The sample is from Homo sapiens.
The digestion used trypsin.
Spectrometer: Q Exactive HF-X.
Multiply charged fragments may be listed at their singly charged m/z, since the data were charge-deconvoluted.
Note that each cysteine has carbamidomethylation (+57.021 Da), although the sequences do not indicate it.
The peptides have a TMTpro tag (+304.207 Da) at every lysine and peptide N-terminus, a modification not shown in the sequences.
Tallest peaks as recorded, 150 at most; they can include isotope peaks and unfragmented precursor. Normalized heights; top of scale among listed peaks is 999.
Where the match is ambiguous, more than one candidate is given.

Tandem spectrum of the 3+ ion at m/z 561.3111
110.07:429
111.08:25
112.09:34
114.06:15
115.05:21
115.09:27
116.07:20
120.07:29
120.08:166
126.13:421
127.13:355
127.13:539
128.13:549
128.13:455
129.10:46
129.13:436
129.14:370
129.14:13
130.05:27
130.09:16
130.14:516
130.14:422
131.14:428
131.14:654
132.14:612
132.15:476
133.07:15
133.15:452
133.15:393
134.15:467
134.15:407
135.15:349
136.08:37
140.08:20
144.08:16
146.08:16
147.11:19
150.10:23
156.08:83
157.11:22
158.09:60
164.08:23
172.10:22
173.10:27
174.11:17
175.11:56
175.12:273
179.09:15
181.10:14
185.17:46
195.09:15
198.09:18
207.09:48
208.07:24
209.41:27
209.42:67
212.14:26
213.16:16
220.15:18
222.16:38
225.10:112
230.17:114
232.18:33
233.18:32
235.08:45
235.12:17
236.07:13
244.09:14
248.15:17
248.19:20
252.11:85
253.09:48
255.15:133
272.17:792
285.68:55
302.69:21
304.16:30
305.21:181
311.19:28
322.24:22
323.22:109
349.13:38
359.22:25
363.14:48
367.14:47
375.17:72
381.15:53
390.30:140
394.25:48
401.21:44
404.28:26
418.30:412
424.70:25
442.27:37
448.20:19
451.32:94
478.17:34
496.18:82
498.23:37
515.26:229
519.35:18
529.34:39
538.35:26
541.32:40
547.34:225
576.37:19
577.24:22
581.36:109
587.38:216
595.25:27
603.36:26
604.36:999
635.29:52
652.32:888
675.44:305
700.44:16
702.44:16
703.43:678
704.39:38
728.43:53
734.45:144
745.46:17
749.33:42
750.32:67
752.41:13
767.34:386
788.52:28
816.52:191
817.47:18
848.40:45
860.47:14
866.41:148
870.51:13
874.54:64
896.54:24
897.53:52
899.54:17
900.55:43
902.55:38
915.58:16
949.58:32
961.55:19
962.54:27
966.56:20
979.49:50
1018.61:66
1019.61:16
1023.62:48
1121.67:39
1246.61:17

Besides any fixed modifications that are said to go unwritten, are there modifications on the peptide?
Yes. The peptide carries the following: deamidation on N7.

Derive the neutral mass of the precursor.
The value is 1680.911 Da, the product of (m/z − 1.00728) and 3.

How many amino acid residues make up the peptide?
12 residues.

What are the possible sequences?
LEGVLVN(deam)HNEPR
Match probability: 99%

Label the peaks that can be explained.
110.07 → imm H
111.08 → imm H isotope
112.09 → imm R-NH3
126.13 → reporter
127.13 → reporter
127.13 → reporter
128.13 → reporter
128.13 → reporter
129.13 → reporter
129.14 → reporter
129.14 → reporter
130.14 → reporter
130.14 → reporter
131.14 → reporter
131.14 → reporter
132.14 → reporter
132.15 → reporter
133.15 → reporter
133.15 → reporter
134.15 → reporter
134.15 → reporter
135.15 → reporter
157.11 → y1-H2O
158.09 → y1-NH3
175.12 → y1
185.17 → VL-CO internal
213.16 → VL internal
225.10 → N(deam)H-CO internal
244.09 → NE internal
252.11 → HN internal
253.09 → N(deam)H internal
255.15 → y2-NH3
272.17 → y2
305.21 → tag ion
363.14 → HNE-H2O internal
367.14 → N(deam)HN internal
375.17 → y6-H2O²⁺
381.15 → HNE internal
390.30 → a1
401.21 → y3
418.30 → b1
424.70 → y7-H2O²⁺
496.18 → N(deam)HNE internal
498.23 → y4-NH3
515.26 → y4
519.35 → a2
547.34 → b2
576.37 → a3
604.36 → b3
635.29 → y5-NH3
652.32 → y5
675.44 → a4
703.43 → b4
749.33 → y6-H2O
750.32 → y6-NH3
767.34 → y6
788.52 → a5
816.52 → b5
848.40 → y7-H2O
866.41 → y7
915.58 → b6
979.49 → y8
1246.61 → y11-H2O

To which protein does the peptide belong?
Myopalladin (MYPN, Q86TC9), residues 578 to 589.